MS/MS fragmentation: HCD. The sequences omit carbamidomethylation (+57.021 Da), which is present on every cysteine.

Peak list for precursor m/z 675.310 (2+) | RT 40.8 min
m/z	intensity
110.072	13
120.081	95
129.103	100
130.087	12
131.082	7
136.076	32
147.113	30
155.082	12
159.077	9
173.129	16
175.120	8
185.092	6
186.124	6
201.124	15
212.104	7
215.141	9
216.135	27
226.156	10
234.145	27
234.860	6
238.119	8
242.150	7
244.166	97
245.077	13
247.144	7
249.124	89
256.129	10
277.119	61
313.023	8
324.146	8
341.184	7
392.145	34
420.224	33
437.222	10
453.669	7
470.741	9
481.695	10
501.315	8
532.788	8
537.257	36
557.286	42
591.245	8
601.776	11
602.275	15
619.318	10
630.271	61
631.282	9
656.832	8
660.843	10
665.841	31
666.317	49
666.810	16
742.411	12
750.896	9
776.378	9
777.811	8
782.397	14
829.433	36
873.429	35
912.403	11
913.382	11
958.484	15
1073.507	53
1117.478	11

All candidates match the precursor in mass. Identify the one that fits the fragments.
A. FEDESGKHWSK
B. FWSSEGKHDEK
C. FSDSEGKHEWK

Final answer: A, FEDESGKHWSK. b and y ions matched to peaks: 12 for A, 2 for B and 2 for C.

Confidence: high, 99%
Marked peaks: immonium H 110.072, immonium F 120.081, y1-H2O 129.103, y1-NH3 130.087, y1 147.113, internal-GK 186.124, y2-H2O 216.135, y2 234.145, internal-ED 245.077, a2 249.124, b2 277.119, internal-HW 324.146, b3 392.145, y3 420.224, y8-H2O++ 470.741, y9++ 537.257, y4 557.286, y10++ 601.776, y10++ iso1 602.275, y6 742.411, y7 829.433, b8-NH3 913.382, y8 958.484, y9 1073.507